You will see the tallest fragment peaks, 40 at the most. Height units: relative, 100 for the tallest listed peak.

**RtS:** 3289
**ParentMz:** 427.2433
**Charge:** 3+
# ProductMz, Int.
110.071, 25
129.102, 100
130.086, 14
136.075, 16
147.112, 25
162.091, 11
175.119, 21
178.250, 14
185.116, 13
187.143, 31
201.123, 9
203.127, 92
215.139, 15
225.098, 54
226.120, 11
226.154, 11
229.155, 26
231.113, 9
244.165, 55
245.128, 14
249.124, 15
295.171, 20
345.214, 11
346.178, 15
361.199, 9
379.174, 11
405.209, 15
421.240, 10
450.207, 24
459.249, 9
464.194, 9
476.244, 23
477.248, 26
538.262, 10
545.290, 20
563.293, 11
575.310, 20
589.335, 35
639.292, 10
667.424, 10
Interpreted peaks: 147.11 (y1 +K), 244.17 (y2 +P), 345.21 (y3 +T), 589.34 (y5 +PF), 295.17 (y5^2+), 225.10 (b2 +HS), 379.17 (b4 +PG), 450.21 (b5 +A), 563.29 (b6 +I), 129.10 (y1-18), 130.09 (y1-17), 226.15 (y2-18), 459.25 (b9-18^2+), 421.24 (p-18^3+), 226.12 (int. PGA), 346.18 (int. PFT), 110.07 (imm. H)
Top hit: HSPGAIKPFTPK (99%)
Modified residues: none
Chemical formula: C60H94N16O15
Calculated mass: 1278.7085 Da
Matched intensity: 50%
Cleavages seen: 8 of 11
Measured neutral mass: 1278.708 Da
Residues the ladder does not order: H1-S2, P3-G4, P8-F9

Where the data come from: Experimental condition: organism: Saccharomyces cerevisiae. The peptides result from digestion with trypsin. Dissociation method: HCD.